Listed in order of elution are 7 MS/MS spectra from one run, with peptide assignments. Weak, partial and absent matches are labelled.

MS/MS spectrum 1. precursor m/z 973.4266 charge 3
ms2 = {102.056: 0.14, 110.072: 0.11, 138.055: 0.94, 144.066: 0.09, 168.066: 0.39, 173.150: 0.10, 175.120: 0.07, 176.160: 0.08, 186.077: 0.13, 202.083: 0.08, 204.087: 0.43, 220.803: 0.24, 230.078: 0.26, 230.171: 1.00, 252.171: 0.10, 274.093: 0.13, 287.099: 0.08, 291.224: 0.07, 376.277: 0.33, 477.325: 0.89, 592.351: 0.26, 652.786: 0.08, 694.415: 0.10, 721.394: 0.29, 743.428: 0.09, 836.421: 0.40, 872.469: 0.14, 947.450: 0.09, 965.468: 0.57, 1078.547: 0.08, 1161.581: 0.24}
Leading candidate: no confident match

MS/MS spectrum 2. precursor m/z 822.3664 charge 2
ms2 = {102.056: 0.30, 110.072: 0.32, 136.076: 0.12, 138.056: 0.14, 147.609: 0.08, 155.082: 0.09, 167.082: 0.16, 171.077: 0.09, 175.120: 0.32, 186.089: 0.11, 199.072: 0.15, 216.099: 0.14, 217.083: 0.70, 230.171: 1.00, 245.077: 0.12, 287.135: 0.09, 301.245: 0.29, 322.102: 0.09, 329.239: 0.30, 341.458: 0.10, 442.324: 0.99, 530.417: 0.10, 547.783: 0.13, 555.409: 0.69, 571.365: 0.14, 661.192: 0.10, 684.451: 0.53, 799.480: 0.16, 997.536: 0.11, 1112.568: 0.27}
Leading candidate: [+229.1629]-VLIEDT[+79.9663]DDEANT
Conf.: strong, 85%
Other possibilities: [+229.1629]-VLIEDTDDEANT[+79.9663] (very weak, 5%)
Same sequence; the site is what is uncertain.
Modifications: a TMT 6/10/11-plex tag on the N-terminus and phosphorylation on T6
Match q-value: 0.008
Assigned peaks (top candidate): cleaved tag 230.171, b2 442.324, y2-NH3 217.083, b3 555.409, b4 684.451, b1 329.239, y1-H2O 102.056, a1 301.245, b8-H3PO4 1112.568, b5 799.480, y2-H2O 216.099, int ED 245.077, int AN 186.089, b7-H3PO4 997.536, y3-H2O 287.135

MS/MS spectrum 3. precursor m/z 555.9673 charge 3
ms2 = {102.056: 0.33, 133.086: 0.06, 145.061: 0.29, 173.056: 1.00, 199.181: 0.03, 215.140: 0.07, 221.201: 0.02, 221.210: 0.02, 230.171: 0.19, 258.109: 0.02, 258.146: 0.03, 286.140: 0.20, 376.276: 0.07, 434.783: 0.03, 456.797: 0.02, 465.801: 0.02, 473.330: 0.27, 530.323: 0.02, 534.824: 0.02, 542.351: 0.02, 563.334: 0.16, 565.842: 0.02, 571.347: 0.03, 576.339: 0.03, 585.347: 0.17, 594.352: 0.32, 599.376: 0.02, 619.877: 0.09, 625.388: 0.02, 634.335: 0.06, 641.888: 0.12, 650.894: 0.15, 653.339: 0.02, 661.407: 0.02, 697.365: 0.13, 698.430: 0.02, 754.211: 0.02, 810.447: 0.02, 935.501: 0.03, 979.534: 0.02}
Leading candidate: unassigned

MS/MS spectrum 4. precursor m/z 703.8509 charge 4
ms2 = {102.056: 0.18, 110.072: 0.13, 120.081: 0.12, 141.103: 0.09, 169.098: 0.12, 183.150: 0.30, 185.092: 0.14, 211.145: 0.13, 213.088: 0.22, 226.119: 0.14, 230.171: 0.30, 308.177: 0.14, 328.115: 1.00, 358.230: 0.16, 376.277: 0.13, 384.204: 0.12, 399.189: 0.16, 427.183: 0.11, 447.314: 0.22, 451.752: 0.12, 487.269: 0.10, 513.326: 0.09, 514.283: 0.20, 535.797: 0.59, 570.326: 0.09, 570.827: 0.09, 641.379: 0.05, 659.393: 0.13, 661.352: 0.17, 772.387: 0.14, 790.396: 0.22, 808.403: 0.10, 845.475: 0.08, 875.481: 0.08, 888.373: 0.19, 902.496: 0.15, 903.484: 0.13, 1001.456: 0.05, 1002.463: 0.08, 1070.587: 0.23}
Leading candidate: not identified

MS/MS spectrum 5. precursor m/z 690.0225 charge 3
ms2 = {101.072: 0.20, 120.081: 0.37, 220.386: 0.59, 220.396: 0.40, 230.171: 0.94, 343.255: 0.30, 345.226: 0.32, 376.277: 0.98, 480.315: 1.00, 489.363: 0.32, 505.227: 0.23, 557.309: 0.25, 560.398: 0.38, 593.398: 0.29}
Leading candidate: no reliable match

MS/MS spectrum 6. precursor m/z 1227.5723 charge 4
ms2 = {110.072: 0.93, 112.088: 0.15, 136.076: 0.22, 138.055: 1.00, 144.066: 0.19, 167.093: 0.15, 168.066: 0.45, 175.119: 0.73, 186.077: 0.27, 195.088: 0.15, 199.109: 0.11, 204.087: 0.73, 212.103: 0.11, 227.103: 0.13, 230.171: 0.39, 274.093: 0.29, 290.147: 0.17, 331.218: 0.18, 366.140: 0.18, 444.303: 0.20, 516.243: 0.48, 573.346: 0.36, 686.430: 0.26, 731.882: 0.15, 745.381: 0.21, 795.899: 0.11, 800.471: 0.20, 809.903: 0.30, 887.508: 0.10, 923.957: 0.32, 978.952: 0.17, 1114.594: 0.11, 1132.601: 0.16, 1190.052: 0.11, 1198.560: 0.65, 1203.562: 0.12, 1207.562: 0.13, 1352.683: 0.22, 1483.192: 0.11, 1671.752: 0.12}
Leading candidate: no confident match

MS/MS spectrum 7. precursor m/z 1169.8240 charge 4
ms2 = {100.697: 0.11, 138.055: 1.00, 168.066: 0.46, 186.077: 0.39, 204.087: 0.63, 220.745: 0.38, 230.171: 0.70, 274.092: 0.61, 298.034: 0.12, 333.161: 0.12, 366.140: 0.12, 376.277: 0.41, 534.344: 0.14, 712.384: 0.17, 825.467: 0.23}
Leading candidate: unassigned

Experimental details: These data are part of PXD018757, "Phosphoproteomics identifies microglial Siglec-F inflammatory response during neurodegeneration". The sample analysed here came from Mus musculus. Conditions of this sample: method: TMT labelled, phosphopeptide enrichment, LC-MS/MS. For digestion, trypsin was used. Fragmentation was done with HCD.